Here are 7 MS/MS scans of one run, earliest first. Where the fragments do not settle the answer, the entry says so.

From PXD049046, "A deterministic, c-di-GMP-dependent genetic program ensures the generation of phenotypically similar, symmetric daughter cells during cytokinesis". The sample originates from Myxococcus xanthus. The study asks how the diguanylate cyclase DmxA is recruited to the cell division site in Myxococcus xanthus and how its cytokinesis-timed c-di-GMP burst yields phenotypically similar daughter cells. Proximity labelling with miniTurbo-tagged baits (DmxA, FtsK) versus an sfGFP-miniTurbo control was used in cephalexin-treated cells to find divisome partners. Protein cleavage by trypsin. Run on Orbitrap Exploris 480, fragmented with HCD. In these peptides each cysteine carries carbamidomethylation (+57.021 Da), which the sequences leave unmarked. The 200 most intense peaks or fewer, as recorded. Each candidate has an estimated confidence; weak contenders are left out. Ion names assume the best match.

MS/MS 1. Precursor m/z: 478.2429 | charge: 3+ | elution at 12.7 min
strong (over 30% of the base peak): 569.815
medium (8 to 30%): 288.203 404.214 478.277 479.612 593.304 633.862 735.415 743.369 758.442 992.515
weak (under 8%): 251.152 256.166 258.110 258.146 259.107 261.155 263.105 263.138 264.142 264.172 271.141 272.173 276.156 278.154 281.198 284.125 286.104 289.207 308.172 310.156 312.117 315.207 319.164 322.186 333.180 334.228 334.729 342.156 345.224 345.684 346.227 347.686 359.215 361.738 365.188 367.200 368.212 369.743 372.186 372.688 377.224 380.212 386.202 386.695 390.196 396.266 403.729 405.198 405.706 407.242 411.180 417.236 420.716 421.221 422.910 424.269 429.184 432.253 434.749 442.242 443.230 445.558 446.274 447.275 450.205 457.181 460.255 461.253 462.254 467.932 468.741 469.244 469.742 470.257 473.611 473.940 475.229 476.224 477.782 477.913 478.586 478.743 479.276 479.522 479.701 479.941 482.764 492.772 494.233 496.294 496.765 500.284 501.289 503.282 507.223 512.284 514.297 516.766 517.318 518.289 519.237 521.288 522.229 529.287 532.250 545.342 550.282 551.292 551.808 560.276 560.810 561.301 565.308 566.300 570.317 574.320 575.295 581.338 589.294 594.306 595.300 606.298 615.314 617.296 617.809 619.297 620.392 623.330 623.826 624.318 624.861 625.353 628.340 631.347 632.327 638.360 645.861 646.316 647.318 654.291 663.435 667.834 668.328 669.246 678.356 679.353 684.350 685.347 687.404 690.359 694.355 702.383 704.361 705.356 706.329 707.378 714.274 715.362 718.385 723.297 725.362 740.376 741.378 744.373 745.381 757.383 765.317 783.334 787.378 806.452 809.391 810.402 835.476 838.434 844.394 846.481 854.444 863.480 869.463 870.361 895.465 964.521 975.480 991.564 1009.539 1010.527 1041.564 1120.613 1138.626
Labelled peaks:
| m/z | ion |
|---|---|
| 288.203 | y2 |
| 289.207 | y2 M+1 |
| 308.172 | b3 |
| 345.224 | y3 |
| 345.684 | b7(2+) |
| 346.227 | y3 M+1 |
| 372.186 | y7(2+) |
| 372.688 | y7(2+) M+1 |
| 407.242 | b4 |
| 420.716 | y8(2+) |
| 421.221 | y8(2+) M+1 |
| 442.242 | y4-H2O |
| 443.230 | y4-NH3 |
| 460.255 | y4 |
| 565.308 | a6 |
| 575.295 | b6-H2O |
| 589.294 | y5 |
| 593.304 | b6 |
| 594.306 | b6 M+1 |
| 646.316 | y6 |
| 647.318 | y6 M+1 |
| 690.359 | b7 |
| 725.362 | y7-H2O |
| 743.369 | y7 |
| 744.373 | y7 M+1 |
| 745.381 | y7 M+2 |
Sequences that fit:
1. VHAVEGPPGEN(deam)GLR (0.90)
Modified residues: deamidation on N11

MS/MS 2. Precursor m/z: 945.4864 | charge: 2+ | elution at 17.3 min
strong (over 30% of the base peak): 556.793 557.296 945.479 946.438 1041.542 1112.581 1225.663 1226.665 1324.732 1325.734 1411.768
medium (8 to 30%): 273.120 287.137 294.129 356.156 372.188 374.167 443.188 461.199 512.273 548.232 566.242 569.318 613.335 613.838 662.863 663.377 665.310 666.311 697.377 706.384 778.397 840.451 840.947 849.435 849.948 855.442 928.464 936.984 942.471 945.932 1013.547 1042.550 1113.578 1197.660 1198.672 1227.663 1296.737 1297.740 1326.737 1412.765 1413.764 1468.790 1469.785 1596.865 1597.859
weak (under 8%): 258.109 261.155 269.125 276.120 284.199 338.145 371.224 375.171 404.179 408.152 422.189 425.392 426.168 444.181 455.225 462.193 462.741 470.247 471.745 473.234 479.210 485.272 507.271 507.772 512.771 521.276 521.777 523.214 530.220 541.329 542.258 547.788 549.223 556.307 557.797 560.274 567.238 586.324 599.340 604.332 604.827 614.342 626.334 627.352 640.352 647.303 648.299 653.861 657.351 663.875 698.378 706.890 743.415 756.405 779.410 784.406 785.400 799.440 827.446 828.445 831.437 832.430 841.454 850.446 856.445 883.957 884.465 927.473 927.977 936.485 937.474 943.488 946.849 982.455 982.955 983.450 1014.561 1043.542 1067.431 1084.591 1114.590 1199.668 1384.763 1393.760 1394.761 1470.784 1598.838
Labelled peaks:
| m/z | ion |
|---|---|
| 269.125 | internal-GQT-H2O |
| 273.120 | internal-SGQ |
| 276.120 | y3-H2O |
| 284.199 | internal-VAI |
| 287.137 | internal-GQT |
| 294.129 | y3 |
| 372.188 | internal-VSGQ |
| 374.167 | internal-SGQT |
| 375.171 | internal-SGQT M+1 |
| 404.179 | y4-H2O |
| 422.189 | y4 |
| 461.199 | y5-H2O |
| 462.741 | b11-H2O(2+) |
| 470.247 | b5 |
| 471.745 | b11(2+) |
| 479.210 | y5 |
| 512.273 | b12-H2O(2+) |
| 512.771 | b12-H2O(2+) M+1 |
| 521.276 | b12(2+) |
| 521.777 | b12(2+) M+1 |
| 547.788 | b13-H2O(2+) |
| 548.232 | y6-H2O |
| 556.793 | b13(2+) |
| 557.296 | b13(2+) M+1 |
| 557.797 | b13(2+) M+2 |
| 566.242 | y6 |
| 569.318 | b6 |
| 604.332 | b14-H2O(2+) |
| 613.335 | b14(2+) |
| 613.838 | b14(2+) M+1 |
| 614.342 | b14(2+) M+2 |
| 626.334 | b7 |
| 647.303 | y7-H2O |
| 653.861 | b15-H2O(2+) |
| 662.863 | b15(2+) |
| 665.310 | y7 |
| 666.311 | y7 M+1 |
| 697.377 | b8 |
| 698.378 | b8 M+1 |
| 706.384 | b16(2+) |
| 706.890 | b16(2+) M+1 |
| 778.397 | y8 |
| 784.406 | b9 |
| 827.446 | a10 |
| 828.445 | a10 M+1 |
| 840.451 | b19-H2O(2+) |
| 840.947 | b19-H2O(2+) M+1 |
| 841.454 | b19-H2O(2+) M+2 |
| 849.435 | y9 |
| 850.446 | y9 M+1 |
| 855.442 | b10 |
| 856.445 | b10 M+1 |
| 883.957 | b20-H2O(2+) |
| 884.465 | b20-H2O(2+) M+1 |
| 936.485 | parent-H2O(2+) |
| 936.984 | parent-NH3(2+) |
| 942.471 | b11 |
| 1013.547 | a12 |
| 1041.542 | b12 |
| 1042.550 | b12 M+1 |
| 1084.591 | a13 |
| 1112.581 | b13 |
| 1113.578 | b13 M+1 |
| 1114.590 | b13 M+2 |
| 1225.663 | b14 |
| 1226.665 | b14 M+1 |
| 1227.663 | b14 M+2 |
| 1296.737 | a15 |
| 1297.740 | a15 M+1 |
| 1324.732 | b15 |
| 1325.734 | b15 M+1 |
| 1326.737 | b15 M+2 |
| 1393.760 | b16-H2O |
| 1394.761 | b16-H2O M+1 |
| 1411.768 | b16 |
| 1412.765 | b16 M+1 |
| 1413.764 | b16 M+2 |
| 1468.790 | b17 |
| 1469.785 | b17 M+1 |
| 1470.784 | b17 M+2 |
Sequences that fit:
1. AGANRVGASASVAIVSGQTSS (0.99)
Modified residues: none

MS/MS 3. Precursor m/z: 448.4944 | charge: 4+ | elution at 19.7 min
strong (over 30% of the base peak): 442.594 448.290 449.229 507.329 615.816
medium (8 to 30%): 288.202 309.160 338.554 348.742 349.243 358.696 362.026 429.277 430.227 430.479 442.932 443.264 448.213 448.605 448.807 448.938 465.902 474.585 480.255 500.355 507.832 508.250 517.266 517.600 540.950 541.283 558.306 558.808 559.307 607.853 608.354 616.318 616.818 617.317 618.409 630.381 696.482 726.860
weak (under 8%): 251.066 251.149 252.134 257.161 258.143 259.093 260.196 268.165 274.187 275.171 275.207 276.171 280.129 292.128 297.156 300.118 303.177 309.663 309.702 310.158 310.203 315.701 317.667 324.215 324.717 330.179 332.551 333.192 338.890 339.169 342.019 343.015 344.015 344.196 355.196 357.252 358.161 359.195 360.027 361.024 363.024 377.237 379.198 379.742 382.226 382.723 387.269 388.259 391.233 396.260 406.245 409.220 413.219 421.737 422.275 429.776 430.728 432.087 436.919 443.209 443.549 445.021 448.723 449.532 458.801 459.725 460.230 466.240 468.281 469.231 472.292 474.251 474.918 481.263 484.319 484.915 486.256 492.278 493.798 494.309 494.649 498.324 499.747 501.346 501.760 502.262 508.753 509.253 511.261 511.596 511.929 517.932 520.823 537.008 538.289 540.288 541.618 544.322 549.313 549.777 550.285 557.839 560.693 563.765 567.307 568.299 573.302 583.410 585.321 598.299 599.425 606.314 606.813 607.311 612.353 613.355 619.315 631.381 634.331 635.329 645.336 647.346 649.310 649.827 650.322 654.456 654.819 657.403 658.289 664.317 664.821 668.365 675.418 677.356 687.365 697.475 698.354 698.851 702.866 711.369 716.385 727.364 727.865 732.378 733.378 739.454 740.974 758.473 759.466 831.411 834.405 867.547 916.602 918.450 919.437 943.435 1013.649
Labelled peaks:
| m/z | ion |
|---|---|
| 309.160 | y5(2+) |
| 309.663 | y5(2+) M+1 |
| 339.169 | y9(3+) |
| 358.696 | y6(2+) |
| 359.195 | y6(2+) M+1 |
| 396.260 | b4 |
| 409.220 | y3 |
| 459.725 | y8(2+) |
| 460.230 | y8(2+) M+1 |
| 465.902 | y13(3+) |
| 466.240 | y13(3+) M+1 |
| 480.255 | y4 |
| 481.263 | y4 M+1 |
| 484.915 | y14(3+) |
| 499.747 | y9-NH3(2+) |
| 508.250 | y9(2+) |
| 508.753 | y9(2+) M+1 |
| 509.253 | y9(2+) M+2 |
| 517.266 | y15(3+) |
| 517.600 | y15(3+) M+1 |
| 517.932 | y15(3+) M+2 |
| 538.289 | b11(2+) |
| 549.777 | y10(2+) |
| 606.314 | y11(2+) |
| 606.813 | y11(2+) M+1 |
| 607.311 | y11(2+) M+2 |
| 647.346 | b13-H2O(2+) |
| 649.827 | y12(2+) |
| 675.418 | b7-H2O |
| 698.354 | y13(2+) |
| 698.851 | y13(2+) M+1 |
| 716.385 | y6 |
| 726.860 | y14(2+) |
| 727.364 | y14(2+) M+1 |
| 727.865 | y14(2+) M+2 |
| 831.411 | y7 |
| 918.450 | y8 |
Sequences that fit:
1. KLPGPSLT(-h2o)PSDVHAYAR (0.70)
2. KLPGPS(-h2o)LTPSDVHAYAR (0.20)

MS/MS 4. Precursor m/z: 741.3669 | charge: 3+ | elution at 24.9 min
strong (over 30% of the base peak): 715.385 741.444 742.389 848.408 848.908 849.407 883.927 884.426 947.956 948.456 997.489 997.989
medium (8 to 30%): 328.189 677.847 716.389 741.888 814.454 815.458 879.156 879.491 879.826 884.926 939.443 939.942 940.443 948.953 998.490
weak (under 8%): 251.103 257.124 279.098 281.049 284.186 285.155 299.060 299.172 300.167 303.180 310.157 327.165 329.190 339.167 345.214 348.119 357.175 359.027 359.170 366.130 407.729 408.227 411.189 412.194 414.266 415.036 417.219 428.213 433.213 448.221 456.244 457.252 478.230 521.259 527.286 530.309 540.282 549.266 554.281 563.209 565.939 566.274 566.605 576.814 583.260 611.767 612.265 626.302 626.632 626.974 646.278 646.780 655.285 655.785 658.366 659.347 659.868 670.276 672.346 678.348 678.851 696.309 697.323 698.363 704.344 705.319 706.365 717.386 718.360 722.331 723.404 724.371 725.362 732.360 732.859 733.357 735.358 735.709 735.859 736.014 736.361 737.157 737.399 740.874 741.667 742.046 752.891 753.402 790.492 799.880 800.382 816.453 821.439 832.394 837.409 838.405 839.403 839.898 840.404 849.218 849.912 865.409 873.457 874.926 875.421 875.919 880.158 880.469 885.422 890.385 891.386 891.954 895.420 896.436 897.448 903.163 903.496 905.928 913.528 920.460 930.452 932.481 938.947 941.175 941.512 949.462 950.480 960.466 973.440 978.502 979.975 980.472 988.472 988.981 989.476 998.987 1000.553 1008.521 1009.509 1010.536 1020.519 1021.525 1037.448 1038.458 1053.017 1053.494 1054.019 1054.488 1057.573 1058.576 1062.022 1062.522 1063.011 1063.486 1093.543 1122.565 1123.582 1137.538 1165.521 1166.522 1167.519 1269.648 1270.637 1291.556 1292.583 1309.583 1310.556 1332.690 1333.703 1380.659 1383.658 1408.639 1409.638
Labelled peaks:
| m/z | ion |
|---|---|
| 285.155 | internal-VGQ |
| 299.172 | internal-VQA |
| 303.180 | y2 |
| 328.189 | b3 |
| 329.190 | b3 M+1 |
| 339.167 | internal-EVQ-H2O |
| 357.175 | internal-EVQ |
| 407.729 | y7(2+) |
| 408.227 | y7(2+) M+1 |
| 417.219 | y3 |
| 428.213 | internal-EVQA |
| 456.244 | b4 |
| 457.252 | b4 M+1 |
| 527.286 | b5 |
| 530.309 | y4 |
| 658.366 | y5 |
| 698.363 | y6-NH3 |
| 715.385 | y6 |
| 716.389 | y6 M+1 |
| 717.386 | y6 M+2 |
| 735.358 | y13(2+) |
| 735.859 | y13(2+) M+1 |
| 736.361 | y13(2+) M+2 |
| 799.880 | y14(2+) |
| 800.382 | y14(2+) M+1 |
| 814.454 | y7 |
| 815.458 | y7 M+1 |
| 839.403 | y15-H2O(2+) |
| 839.898 | y15-NH3(2+) |
| 840.404 | y15-NH3(2+) M+1 |
| 848.408 | y15(2+) |
| 848.908 | y15(2+) M+1 |
| 849.407 | y15(2+) M+2 |
| 849.912 | y15(2+) M+3 |
| 874.926 | y16-H2O(2+) |
| 875.421 | y16-H2O(2+) M+1 |
| 875.919 | y16-H2O(2+) M+2 |
| 883.927 | y16(2+) |
| 884.426 | y16(2+) M+1 |
| 884.926 | y16(2+) M+2 |
| 885.422 | y16(2+) M+3 |
| 890.385 | b8 |
| 891.386 | b8 M+1 |
| 913.528 | y8 |
| 938.947 | y17-H2O(2+) |
| 939.443 | y17-NH3(2+) |
| 939.942 | y17-NH3(2+) M+1 |
| 940.443 | y17-NH3(2+) M+2 |
| 947.956 | y17(2+) |
| 948.456 | y17(2+) M+1 |
| 948.953 | y17(2+) M+2 |
| 949.462 | y17(2+) M+3 |
| 988.472 | y18-H2O(2+) |
| 988.981 | y18-NH3(2+) |
| 989.476 | y18-NH3(2+) M+1 |
| 997.489 | y18(2+) |
| 997.989 | y18(2+) M+1 |
| 998.490 | y18(2+) M+2 |
| 998.987 | y18(2+) M+3 |
| 1000.553 | y9 |
| 1037.448 | b9 |
| 1038.458 | b9 M+1 |
| 1053.017 | y19-H2O(2+) |
| 1053.494 | y19-NH3(2+) |
| 1057.573 | y10 |
| 1058.576 | y10 M+1 |
| 1062.022 | y19(2+) |
| 1062.522 | y19(2+) M+1 |
| 1165.521 | b10 |
| 1166.522 | b10 M+1 |
| 1167.519 | b10 M+2 |
| 1291.556 | b12-H2O |
| 1309.583 | b12 |
| 1332.690 | y12 |
| 1333.703 | y12 M+1 |
| 1408.639 | b13 |
| 1409.638 | b13 M+1 |
Sequences that fit:
1. VEVQAPEDFQGSVVGQLNQR + a sodium ion in place of a proton (+21.982 Da) (site open) (0.90)

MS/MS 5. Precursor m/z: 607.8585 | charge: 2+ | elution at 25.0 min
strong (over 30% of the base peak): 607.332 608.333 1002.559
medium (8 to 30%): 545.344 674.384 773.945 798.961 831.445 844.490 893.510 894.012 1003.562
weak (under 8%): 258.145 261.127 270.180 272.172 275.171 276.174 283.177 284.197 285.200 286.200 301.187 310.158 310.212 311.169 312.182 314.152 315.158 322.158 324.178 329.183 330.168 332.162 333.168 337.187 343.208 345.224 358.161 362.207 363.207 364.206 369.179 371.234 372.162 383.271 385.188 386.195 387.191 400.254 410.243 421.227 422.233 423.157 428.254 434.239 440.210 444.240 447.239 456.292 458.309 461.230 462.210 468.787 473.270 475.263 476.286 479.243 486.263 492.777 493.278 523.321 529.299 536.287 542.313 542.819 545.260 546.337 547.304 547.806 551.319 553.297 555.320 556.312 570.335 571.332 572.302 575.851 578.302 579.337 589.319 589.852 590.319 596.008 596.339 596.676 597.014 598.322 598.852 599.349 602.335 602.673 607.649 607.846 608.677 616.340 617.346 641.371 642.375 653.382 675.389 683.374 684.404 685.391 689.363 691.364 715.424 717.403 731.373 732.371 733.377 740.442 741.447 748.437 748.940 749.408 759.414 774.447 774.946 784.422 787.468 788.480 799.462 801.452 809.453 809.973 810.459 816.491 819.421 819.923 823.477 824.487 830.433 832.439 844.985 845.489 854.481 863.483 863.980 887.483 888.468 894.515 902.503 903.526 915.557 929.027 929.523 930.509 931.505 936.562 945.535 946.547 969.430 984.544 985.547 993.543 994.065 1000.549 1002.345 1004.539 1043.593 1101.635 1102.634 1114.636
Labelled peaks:
| m/z | ion |
|---|---|
| 258.145 | internal-VGT |
| 270.180 | b3 |
| 284.197 | internal-IVA |
| 285.200 | internal-IVA M+1 |
| 329.183 | y6-NH3(2+) |
| 330.168 | internal-IES |
| 345.224 | y3 |
| 371.234 | b4 |
| 387.191 | internal-GIES |
| 400.254 | a5 |
| 410.243 | b5-H2O |
| 428.254 | b5 |
| 458.309 | y4 |
| 473.270 | y9(2+) |
| 492.777 | y10-H2O(2+) |
| 493.278 | y10-H2O(2+) M+1 |
| 523.321 | b6-H2O |
| 542.313 | y11-H2O(2+) |
| 542.819 | y11-H2O(2+) M+1 |
| 545.344 | y5 |
| 551.319 | y11(2+) |
| 598.852 | parent-H2O(2+) |
| 599.349 | parent-H2O(2+) M+1 |
| 674.384 | y6 |
| 675.389 | y6 M+1 |
| 787.468 | y7 |
| 844.490 | y8 |
| 845.489 | y8 M+1 |
| 945.535 | y9 |
| 946.547 | y9 M+1 |
| 984.544 | y10-H2O |
| 985.547 | y10-H2O M+1 |
| 1002.559 | y10 |
| 1003.562 | y10 M+1 |
| 1101.635 | y11 |
| 1102.634 | y11 M+1 |
Sequences that fit:
1. LVGTGIESIVAR (0.99)
Modified residues: none

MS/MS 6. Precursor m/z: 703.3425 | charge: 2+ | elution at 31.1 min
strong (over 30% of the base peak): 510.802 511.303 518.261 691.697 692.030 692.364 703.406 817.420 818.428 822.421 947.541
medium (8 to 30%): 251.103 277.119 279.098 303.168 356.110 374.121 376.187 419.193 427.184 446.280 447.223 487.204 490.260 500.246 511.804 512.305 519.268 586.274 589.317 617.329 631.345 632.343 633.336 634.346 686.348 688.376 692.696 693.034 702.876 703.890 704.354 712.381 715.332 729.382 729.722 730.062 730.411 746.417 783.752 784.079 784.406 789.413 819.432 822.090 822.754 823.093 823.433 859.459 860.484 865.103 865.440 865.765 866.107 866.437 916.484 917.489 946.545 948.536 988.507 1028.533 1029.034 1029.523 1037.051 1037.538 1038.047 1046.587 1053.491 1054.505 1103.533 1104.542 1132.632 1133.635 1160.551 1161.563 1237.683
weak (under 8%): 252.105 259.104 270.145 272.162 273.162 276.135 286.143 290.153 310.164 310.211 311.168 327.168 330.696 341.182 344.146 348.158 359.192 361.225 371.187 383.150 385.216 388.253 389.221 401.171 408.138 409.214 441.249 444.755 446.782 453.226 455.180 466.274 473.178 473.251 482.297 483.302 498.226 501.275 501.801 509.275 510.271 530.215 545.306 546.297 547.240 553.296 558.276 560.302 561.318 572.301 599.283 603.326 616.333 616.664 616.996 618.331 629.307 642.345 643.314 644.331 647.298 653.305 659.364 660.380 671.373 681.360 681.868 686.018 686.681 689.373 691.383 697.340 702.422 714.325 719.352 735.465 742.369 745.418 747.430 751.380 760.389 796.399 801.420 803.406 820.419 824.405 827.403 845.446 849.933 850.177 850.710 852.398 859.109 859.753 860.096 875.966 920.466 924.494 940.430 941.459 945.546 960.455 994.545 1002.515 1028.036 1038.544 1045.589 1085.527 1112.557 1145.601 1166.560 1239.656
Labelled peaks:
| m/z | ion |
|---|---|
| 286.143 | y3-NH3 |
| 303.168 | y3 |
| 361.225 | a4 |
| 389.221 | b4 |
| 401.171 | y4-NH3 |
| 500.246 | b5-H2O |
| 518.261 | b5 |
| 519.268 | b5 M+1 |
| 530.215 | y5-NH3 |
| 547.240 | y5 |
| 617.329 | b6 |
| 618.331 | b6 M+1 |
| 702.422 | a7 |
| 730.411 | b7 |
| 859.459 | b8 |
| 988.507 | b9 |
| 1085.527 | b10-H2O |
| 1103.533 | b10 |
| 1104.542 | b10 M+1 |
Sequences that fit:
1. VAAFEVLEEDVGQ (0.80)

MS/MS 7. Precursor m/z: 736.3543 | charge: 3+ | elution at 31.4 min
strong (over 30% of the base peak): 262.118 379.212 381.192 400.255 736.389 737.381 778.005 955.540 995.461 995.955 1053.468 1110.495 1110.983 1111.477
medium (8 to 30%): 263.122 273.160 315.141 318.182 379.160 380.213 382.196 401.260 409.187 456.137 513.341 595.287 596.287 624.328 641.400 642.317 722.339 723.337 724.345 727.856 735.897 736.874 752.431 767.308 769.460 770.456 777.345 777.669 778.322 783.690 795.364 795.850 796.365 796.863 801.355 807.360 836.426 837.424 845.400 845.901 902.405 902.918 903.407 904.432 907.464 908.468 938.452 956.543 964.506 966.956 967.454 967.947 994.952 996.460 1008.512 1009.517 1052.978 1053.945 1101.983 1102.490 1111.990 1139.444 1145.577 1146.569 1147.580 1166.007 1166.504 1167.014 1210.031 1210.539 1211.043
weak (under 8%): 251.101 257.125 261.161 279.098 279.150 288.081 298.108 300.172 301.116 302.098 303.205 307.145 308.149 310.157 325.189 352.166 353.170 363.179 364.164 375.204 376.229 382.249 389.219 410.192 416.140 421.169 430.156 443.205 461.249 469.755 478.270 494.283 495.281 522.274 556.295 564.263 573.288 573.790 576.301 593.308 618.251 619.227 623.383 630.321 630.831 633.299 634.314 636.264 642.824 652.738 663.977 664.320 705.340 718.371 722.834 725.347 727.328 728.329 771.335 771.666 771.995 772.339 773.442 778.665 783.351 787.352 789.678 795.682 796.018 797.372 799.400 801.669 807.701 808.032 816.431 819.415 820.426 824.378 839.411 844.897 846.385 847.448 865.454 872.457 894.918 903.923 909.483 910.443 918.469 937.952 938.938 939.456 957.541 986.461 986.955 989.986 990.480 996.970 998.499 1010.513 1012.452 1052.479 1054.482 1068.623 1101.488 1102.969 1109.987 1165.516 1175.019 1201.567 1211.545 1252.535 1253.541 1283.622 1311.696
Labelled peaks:
| m/z | ion |
|---|---|
| 302.098 | internal-EGD |
| 303.205 | y3 |
| 379.160 | b3 |
| 400.255 | y4 |
| 401.260 | y4 M+1 |
| 443.205 | internal-WQQ |
| 469.755 | y8-NH3(2+) |
| 478.270 | y8(2+) |
| 513.341 | y5 |
| 618.251 | b6-H2O |
| 619.227 | b6-NH3 |
| 636.264 | b6 |
| 641.400 | y6 |
| 752.431 | y7-NH3 |
| 767.308 | b7 |
| 769.460 | y7 |
| 955.540 | y8 |
| 956.543 | y8 M+1 |
| 957.541 | y8 M+2 |
| 1068.623 | y9 |
| 1139.444 | b11 |
| 1252.535 | b12 |
| 1253.541 | b12 M+1 |
| 1311.696 | y12 |
Sequences that fit:
1. SQYAN(deam)AMEGDALWQQLPVGK (0.95)
Modified residues: deamidation on N5